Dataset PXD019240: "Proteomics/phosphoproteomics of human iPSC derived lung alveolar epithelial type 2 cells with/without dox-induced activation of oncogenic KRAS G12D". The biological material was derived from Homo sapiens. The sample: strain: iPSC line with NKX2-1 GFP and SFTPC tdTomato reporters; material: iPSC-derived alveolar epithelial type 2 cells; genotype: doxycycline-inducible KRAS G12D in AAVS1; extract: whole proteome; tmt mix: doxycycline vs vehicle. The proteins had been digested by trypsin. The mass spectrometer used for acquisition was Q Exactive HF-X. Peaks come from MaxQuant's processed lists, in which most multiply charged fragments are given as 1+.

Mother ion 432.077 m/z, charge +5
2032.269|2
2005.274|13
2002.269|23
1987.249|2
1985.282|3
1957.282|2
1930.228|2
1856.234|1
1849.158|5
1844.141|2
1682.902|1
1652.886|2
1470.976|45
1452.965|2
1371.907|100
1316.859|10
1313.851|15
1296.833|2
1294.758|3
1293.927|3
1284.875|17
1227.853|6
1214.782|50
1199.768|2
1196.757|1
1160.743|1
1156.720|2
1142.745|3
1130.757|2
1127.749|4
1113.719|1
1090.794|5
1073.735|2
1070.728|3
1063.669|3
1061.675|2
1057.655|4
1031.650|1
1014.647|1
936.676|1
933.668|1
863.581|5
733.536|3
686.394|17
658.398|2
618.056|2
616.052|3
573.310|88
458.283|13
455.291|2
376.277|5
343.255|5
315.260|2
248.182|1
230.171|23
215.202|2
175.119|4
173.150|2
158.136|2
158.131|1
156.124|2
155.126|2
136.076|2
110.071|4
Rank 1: [TMT6plex]-IDDIVSGHK[TMT6plex]K[TMT6plex]K[TMT6plex] - almost certain, 99%
Mods: a TMT 6/10/11-plex tag on the N-terminus, a TMT 6/10/11-plex tag on K9, a TMT 6/10/11-plex tag on K10 and a TMT 6/10/11-plex tag on K11
Formula: C86[13C]16H174N20[15N]4O25
Matched intensity: 62%
Cleavages seen: 10 of 10
Protein: T-complex protein 1 subunit gamma (CCT3, P49368)
Observed mass: 2155.349 Da
Identified fragments:
1371.907 y6
573.310 b3
1470.976 y7
230.171 intact tag
686.394 b4
1284.875 y5
458.283 b2
1227.853 y4
376.277 y1
343.255 b1
1090.794 y3
110.071 H immonium
733.536 y2
1452.965 y7-H2O
315.260 a1
658.398 a4